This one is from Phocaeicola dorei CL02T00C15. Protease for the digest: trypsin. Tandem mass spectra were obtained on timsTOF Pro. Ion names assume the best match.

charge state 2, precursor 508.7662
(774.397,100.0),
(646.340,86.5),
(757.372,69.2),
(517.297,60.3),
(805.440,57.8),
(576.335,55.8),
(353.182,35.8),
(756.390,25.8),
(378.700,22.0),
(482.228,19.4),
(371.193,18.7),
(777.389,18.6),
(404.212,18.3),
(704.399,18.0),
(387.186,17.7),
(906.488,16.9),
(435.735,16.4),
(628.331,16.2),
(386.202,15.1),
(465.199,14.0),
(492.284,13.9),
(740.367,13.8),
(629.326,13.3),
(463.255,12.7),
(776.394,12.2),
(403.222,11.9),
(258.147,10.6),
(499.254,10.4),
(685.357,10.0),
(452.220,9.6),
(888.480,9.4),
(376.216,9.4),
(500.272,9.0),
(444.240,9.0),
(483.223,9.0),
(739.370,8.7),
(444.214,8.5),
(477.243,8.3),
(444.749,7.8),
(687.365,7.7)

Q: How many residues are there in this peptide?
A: Length: 8 residues.

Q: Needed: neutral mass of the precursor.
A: Using (m/z − 1.00728) × 2, the mass is 1015.518 Da.

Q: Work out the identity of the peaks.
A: 404.212 [y3+ +QEK], 517.297 [y4+ +L], 646.340 [y5+ +E], 774.397 [y6+ +Q], 444.240 [y7++ +L], 371.193 [b3+ +ELQ], 258.147 [y2-H2O+], 386.202 [y3-H2O+], 387.186 [y3-NH3+], 500.272 [y4-NH3+], 628.331 [y5-H2O+], 756.390 [y6-H2O+], 757.372 [y6-NH3+], 378.700 [y6-H2O++], 435.735 [y7-NH3++], 353.182 [b3-H2O+], 482.228 [b4-H2O+]

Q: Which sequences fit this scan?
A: ELQELQEK, high

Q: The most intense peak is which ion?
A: Peak at m/z 774.397, assigned y6+: the last 6 residues (QELQEK), charge 1+.

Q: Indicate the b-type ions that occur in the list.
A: b3.

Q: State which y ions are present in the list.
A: y3, y4, y5, y6 and y7.